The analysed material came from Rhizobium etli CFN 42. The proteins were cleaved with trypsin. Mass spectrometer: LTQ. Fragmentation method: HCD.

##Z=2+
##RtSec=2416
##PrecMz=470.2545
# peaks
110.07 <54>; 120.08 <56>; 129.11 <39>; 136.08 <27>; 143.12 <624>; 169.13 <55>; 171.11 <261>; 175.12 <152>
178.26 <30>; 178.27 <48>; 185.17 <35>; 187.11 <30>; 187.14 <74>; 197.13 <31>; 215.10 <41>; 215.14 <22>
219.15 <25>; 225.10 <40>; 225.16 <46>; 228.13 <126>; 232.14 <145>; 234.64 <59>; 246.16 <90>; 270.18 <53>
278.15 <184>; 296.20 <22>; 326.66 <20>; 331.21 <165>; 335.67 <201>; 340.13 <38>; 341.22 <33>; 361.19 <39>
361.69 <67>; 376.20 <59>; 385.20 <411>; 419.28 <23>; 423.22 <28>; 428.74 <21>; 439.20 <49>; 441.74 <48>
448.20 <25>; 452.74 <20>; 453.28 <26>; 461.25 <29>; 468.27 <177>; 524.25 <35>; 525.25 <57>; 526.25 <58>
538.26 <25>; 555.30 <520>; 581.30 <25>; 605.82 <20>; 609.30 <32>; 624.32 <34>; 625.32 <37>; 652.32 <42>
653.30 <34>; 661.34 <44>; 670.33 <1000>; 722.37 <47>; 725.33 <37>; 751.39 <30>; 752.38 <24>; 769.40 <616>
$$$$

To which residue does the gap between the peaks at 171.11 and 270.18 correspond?
The interval measures 99.07 and matches valine (V), residue mass 99.07.

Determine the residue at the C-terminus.
R, arginine.

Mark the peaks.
{"175.12": "y1 +R", "232.14": "y2 +G", "331.21": "y3 +V", "468.27": "y4 +H", "234.64": "y4^2", "555.30": "y5 +S", "278.15": "y5^2", "670.33": "y6 +D", "335.67": "y6^2", "769.40": "y7 +V", "441.74": "y8^2 +L", "171.11": "b2 +GL", "270.18": "b3 +V", "609.30": "b6 +DSH", "652.32": "y6-H2O", "653.30": "y6-NH3", "326.66": "y6-H2O^2", "751.39": "y7-H2O", "376.20": "y7-H2O^2", "143.12": "a2", "581.30": "a6", "461.25": "prec-H2O^2", "187.11": "int(VD-CO)", "215.10": "int(VD)", "225.10": "int(SH)", "340.13": "int(DSH)", "439.20": "int(VDSH)", "110.07": "immonium H"}

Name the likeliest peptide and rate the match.
GLVDSHVGR
Estimated confidence: 0.99

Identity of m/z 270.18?
m/z 270.18 represents b3, namely the first 3 residues (GLV), charge 1+.

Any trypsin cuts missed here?
It has none.